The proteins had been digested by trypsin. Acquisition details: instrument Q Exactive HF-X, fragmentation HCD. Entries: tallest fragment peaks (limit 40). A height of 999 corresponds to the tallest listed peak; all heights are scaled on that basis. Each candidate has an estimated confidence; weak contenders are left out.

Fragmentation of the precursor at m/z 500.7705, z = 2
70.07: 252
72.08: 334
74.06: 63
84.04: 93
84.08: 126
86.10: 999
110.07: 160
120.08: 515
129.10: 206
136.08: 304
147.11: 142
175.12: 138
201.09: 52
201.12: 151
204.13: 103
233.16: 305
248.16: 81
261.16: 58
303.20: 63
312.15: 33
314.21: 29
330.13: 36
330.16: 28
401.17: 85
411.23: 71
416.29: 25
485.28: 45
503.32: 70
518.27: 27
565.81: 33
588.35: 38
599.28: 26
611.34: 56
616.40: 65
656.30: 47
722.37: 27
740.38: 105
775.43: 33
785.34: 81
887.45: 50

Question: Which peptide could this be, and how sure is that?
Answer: LFESLYTK
Estimated probability: 0.99

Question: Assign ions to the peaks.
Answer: 147.11 is y1+, 248.16 is y2+, 411.23 is y3+, 611.34 is y5+, 740.38 is y6+, 887.45 is y7+, 261.16 is b2+, 129.10 is y1-H2O+, 722.37 is y6-H2O+, 233.16 is a2+, 201.12 is int SL, 312.15 is int ESL-H2O, 330.16 is int ESL, 74.06 is imm T, 84.04 is imm E-H2O, 84.08 is imm K-NH3, 86.10 is imm L/I, 120.08 is imm F, 136.08 is imm Y
Likely interfering peptide: RDEPTGEVLSLVGK, charge 3, m/z 500.61; its peaks: 204.13 is y2+, 303.20 is y3+, 416.29 is y4+, 503.32 is y5+, 599.28 is b5+, 616.40 is y6+, 656.30 is b6+, 785.34 is b7+